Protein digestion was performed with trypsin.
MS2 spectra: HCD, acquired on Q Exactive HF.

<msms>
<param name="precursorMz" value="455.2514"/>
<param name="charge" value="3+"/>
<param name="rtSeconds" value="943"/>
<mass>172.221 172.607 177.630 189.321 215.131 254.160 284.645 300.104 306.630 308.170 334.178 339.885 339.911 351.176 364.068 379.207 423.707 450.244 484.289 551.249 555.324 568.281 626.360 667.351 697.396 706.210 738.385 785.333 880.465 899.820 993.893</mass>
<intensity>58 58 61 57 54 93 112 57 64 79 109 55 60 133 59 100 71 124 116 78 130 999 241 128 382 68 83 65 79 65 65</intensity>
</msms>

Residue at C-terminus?
K = lysine.

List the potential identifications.
RPAQDVAAAHVTK, probability 99%

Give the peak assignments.
y4 (484.29), y5 +A (555.32), y6 +A (626.36), y7 +A (697.40), b2 +RP (254.16), b5 +AQD (568.28), b5 2+ (284.65), b6 +V (667.35), b6 2+ (334.18), b7 +A (738.39), b9 +AA (880.47), b3-NH3 (308.17), b5-NH3 (551.25), AAAH internal (351.18), AAHV internal (379.21)

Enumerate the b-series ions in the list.
b2, b5, b6, b7 and b9.

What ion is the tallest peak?
Identity of m/z 568.281: b5 - the first 5 residues (RPAQD), charge 1+.